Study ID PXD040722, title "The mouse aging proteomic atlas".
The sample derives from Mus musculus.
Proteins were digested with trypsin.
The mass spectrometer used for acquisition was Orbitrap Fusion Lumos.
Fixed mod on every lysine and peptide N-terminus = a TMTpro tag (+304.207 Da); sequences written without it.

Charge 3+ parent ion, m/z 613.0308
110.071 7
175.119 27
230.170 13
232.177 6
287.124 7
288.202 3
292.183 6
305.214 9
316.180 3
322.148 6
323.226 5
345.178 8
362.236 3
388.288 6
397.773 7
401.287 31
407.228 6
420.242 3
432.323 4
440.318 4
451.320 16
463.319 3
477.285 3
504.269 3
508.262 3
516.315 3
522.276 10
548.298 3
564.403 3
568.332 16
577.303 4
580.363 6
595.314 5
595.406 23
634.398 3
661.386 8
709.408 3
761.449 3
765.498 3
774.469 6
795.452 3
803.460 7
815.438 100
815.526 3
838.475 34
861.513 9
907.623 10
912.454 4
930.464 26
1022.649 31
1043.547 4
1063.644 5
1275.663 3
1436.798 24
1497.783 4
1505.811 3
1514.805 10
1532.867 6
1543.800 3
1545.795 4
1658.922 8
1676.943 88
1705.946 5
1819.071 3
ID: GKLDGNQDLIR (99%)
Elemental formula: C67[13C]14H139N19[15N]4O24
Monoisotopic mass: 1836.0714 Da
Cleavages seen: 8 of 10
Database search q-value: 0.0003
Species: Mus musculus
Fragment matches:
mz,ion
175.119,y1
288.202,y2
401.287,y3
516.315,y4
815.438,y7
930.464,y8
1043.547,y9
522.276,y9++
362.236,b1
397.773,b2++
907.623,b3
1022.649,b4
661.386,b7++
1436.798,b8
912.454,y8-H2O
1532.867,b9-NH3
305.214,whole tag